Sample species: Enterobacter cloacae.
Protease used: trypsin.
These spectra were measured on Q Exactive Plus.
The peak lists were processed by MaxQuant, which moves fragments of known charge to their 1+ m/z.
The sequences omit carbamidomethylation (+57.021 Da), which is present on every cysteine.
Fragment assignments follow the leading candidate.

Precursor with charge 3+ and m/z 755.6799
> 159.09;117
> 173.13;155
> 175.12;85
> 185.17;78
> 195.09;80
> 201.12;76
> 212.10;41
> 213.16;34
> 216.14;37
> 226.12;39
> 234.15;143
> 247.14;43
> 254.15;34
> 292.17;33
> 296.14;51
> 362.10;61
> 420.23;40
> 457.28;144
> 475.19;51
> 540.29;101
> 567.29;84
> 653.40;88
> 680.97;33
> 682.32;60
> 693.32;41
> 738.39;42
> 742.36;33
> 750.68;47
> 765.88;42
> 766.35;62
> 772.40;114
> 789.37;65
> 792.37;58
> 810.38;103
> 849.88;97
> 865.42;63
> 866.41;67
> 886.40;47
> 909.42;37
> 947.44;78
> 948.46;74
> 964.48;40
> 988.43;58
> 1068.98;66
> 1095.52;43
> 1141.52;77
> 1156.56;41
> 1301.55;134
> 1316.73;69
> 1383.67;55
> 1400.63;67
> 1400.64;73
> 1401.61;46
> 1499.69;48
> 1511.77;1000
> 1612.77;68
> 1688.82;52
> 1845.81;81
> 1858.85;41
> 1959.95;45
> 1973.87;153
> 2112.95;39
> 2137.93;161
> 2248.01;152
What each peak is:
  1973.87 y16
  234.15 y2
  1301.55 y10
  159.09 Imm-W
  810.38 y6
  849.88 b14^2
  567.29 y4
  1845.81 b15
  947.44 y7
  1141.52 y9
  1612.77 y13
  1400.63 y11
  1068.98 y17^2
  865.42 b7
  766.35 b6
  362.10 DMD internal
  682.32 y5
  792.37 b13^2
  475.19 DMDL internal
  1499.69 y12
  1858.85 y15
  420.23 y3
  964.48 b8
  216.14 y2-18
  292.17 b2
Proposed peptides:
  KYDMDLVVCGHHQDFWSK: very strong, 99%
Modified residues: only the fixed ones | Molecular formula: C101H145N27O29S2 | Intensity explained: 35% | Cleavages seen: 14 of 17 | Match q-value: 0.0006 | Source protein: Universal stress protein (uspA, A0A094XUP2) | Location: 101-118 | Order taken from the database: M4-D5, G10-H11, S17-K18